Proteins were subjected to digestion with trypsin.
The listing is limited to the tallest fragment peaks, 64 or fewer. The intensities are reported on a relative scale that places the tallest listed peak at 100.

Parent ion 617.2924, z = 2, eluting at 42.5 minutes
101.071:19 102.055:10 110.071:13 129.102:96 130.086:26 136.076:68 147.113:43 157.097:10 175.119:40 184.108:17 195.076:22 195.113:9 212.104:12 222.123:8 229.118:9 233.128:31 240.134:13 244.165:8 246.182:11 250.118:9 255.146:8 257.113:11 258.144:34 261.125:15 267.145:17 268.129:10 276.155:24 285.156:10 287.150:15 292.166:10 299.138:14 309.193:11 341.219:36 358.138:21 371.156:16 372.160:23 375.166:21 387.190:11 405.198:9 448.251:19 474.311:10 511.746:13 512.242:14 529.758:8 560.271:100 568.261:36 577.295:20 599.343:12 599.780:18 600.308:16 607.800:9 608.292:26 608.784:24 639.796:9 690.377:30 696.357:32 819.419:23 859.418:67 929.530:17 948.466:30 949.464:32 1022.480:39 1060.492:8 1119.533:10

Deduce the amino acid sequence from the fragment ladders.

From precursor m/z 617.2924 and charge 2+, the neutral mass comes to 1232.570 Da.

Beginning at water plus a proton (19.018), read the y ions from the C-terminus:
y1 147.113: +128.095 = K
y2 276.155: +129.042 = E
y3 405.198: +129.043 = E
y4 568.261: +163.063 = Y
y5 696.357: +128.096 = K
y6 859.418: +163.061 = Y
y7 1022.480: +163.062 = Y
y8 1119.533: +97.053 = P
Whole peptide (MH+) minus the last y ion: 114.04 = N

b ions in order from the N-terminus, measured from a proton (1.007):
b2 212.104: +211.097 = maybe N + P; order not shown
b3 375.166: +163.062 = Y

Peptide: NPYYKYEEK | calculated mass: 1232.571 Da.

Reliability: very high, 99%
Matched peaks:
560.271 y8 2+
129.102 y1-H2O
136.076 imm(Y)
859.418 y6
147.113 y1
1022.480 y7
568.261 y4
258.144 y2-H2O
696.357 y5
233.128 PY-CO internal
608.292 p-H2O 2+
130.086 y1-NH3
608.784 p-NH3 2+
276.155 y2
195.076 b2-NH3
375.166 b3
358.138 b3-NH3
184.108 a2
261.125 PY internal
511.746 y7 2+
212.104 b2
387.190 y3-H2O
292.166 YK internal
102.055 imm(E)
1119.533 y8
405.198 y3